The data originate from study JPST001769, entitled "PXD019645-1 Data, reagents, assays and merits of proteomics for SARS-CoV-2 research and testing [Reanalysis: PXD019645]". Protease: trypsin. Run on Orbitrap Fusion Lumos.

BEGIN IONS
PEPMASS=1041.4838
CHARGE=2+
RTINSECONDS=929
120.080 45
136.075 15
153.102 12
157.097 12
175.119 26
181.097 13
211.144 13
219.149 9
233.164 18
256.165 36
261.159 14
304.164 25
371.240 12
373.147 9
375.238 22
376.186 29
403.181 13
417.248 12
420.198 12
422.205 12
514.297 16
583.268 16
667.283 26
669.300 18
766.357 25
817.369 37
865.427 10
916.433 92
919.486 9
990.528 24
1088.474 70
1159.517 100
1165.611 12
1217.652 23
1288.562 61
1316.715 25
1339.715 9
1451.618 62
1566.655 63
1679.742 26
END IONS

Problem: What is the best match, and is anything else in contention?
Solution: VGVFLDYEAGDVSFYNMR (0.99)

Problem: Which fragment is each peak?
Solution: imm(F) at 120.080, imm(Y) at 136.075, b2 at 157.097, y1 at 175.119, internal FL-28 at 233.164, b3 at 256.165, internal FL at 261.159, internal GVF at 304.164, internal FLD at 376.186, y3-17 at 403.181, internal GVFL at 417.248, y3 at 420.198, y4 at 583.268, y6 at 817.369, y7 at 916.433, y9 at 1088.474, y10 at 1159.517, y11 at 1288.562, y12 at 1451.618, y13 at 1566.655, y14 at 1679.742

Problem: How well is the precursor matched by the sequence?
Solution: The theoretical value, m/z 1041.4855, yields a relative error of -1.6 ppm.